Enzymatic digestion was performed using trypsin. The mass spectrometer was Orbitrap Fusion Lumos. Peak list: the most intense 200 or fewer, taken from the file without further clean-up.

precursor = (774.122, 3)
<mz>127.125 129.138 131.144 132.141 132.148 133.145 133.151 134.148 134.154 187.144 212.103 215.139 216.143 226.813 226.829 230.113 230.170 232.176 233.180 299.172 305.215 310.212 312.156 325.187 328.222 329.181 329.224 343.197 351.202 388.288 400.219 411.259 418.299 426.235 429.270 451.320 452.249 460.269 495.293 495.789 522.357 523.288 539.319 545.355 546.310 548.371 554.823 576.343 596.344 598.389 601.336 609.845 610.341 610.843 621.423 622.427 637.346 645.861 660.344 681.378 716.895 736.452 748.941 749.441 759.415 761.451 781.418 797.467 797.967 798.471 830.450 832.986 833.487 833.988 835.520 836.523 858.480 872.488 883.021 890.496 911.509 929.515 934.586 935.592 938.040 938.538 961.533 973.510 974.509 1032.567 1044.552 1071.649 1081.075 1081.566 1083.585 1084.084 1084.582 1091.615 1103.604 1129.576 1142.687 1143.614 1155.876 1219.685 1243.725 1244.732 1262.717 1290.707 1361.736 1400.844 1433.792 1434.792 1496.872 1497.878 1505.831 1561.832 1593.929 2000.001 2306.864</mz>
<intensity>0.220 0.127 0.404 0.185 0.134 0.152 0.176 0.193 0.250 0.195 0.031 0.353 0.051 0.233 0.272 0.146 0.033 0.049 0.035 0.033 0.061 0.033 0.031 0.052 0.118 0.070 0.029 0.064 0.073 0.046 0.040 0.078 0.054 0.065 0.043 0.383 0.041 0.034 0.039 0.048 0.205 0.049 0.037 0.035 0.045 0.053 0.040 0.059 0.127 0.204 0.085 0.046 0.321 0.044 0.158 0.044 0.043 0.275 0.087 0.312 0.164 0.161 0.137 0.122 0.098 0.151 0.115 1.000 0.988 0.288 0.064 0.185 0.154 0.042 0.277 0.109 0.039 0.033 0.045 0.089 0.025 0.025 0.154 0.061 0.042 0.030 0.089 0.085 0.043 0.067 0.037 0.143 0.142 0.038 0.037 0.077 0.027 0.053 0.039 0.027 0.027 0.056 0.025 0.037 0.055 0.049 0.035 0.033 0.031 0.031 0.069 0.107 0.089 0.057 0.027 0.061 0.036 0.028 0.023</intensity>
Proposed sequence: TLLTQVAPPGVTAHVVDVAK[TMTpro], high
Mods: a TMTpro tag on K20
Calculated mass: 2319.3487 Da
Bond coverage: 15 of 19
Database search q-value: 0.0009
Observed mass: 2319.344 Da
Residues whose order the peaks leave open: T1-L2, Q5-V6, P9-V11
Annotated peaks:
y1 +K[TMTpro]: 451.320
y2 +A: 522.357
y3 +V: 621.423
y4 +D: 736.452
y5 +V: 835.520
y6 +V: 934.586
y7 +H: 1071.649
y8 +A: 1142.687
y9 +T: 1243.725
y12 +PGV: 1496.872
y12(2+): 748.941
y13 +P: 1593.929
y13(2+): 797.467
y14(2+) +A: 832.986
b2 +TL: 215.139
b3 +L: 328.222
b4 +T: 429.270
y16-NH3(2+): 938.040
b3-H2O: 310.212
b4-H2O: 411.259
b5-H2O: 539.319
b10-NH3: 961.533
a2: 187.144
internal TQ-H2O: 212.103
internal TQ: 230.113
internal QVA: 299.172
internal LTQ-H2O: 325.187
internal TQV: 329.181
internal LTQ: 343.197
internal PPGV: 351.202
internal TQVA: 400.219
internal PGVTA: 426.235
internal PPGVT: 452.249
internal PPGVTA: 523.288
cleaved tag: 305.215
tag reporter: 127.125
tag reporter: 129.138
tag reporter: 131.144
tag reporter: 132.141
tag reporter: 132.148
tag reporter: 133.145
tag reporter: 133.151
tag reporter: 134.148
tag reporter: 134.154
b2 M+1: 216.143
b3 M+1: 329.224
y3 M+1: 622.427
y12(2+) M+1: 749.441
y13(2+) M+1: 797.967
y13(2+) M+2: 798.471
y14(2+) M+1: 833.487
y14(2+) M+2: 833.988
y5 M+1: 836.523
y6 M+1: 935.592
y16-NH3(2+) M+1: 938.538
y9 M+1: 1244.732
y12 M+1: 1497.878